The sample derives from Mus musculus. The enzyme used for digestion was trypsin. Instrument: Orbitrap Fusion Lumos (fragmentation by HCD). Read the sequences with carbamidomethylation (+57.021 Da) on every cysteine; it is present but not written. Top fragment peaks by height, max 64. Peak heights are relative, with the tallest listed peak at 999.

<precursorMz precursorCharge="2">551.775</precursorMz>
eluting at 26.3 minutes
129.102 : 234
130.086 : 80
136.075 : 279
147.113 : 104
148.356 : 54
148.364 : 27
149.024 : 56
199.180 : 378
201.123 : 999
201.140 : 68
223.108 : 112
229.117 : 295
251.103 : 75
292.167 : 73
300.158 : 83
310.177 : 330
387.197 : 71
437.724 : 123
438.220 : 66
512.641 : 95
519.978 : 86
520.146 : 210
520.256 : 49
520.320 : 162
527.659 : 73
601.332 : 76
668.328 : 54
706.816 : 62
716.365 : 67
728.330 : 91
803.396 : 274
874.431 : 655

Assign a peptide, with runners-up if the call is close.
- DIASDYKYK (prob. 0.99)

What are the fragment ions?
- y1-H2O, 129.102
- y1-NH3, 130.086
- Y immonium, 136.075
- y1, 147.113
- a2, 201.123
- b2, 229.117
- y2-H2O, 292.167
- b3, 300.158
- y2, 310.177
- y7(2+), 437.724
- y4, 601.332
- y5, 716.365
- y6, 803.396
- y7, 874.431

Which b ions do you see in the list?
b2 and b3.

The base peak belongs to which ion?
Assignment for m/z 201.123: a2, i.e. the first 2 residues (DI), charge 1+, minus CO.